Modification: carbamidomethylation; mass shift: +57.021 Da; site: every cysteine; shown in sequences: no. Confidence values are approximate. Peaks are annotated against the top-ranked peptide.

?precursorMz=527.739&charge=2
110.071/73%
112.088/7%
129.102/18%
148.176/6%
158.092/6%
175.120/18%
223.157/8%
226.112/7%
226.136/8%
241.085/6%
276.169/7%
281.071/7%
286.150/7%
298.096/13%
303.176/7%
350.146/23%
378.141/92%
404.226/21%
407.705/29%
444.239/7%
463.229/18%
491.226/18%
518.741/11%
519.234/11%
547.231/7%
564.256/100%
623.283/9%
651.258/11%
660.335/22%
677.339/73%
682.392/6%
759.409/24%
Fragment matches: 564.26 y4, 378.14 b3, 677.34 y5, 110.07 imm. H, 407.71 y6 2+, 350.15 a3, 404.23 y3, 491.23 b4, 463.23 a4, 175.12 y1, 518.74 precursor-H2O 2+, 651.26 b5, 519.23 precursor-NH3 2+, 286.15 y2-NH3, 303.18 y2, 112.09 imm. R-NH3, 547.23 y4-NH3, 158.09 y1-NH3, 241.09 b2
Proposed peptide: [-18.0106]-EEHLCTQR
Confidence in the match: 75%

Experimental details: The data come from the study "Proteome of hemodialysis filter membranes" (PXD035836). The analysed material came from Homo sapiens. Sample conditions: material: hemodialysis membrane eluate; clinical group: end stage renal disease; treatment: hemodialysis; extract: chaotropic buffer elution; time: day 9; method: Orbitrap Exploris 480 with FAIMS. The proteins were cleaved with trypsin. Peptides were fragmented with HCD.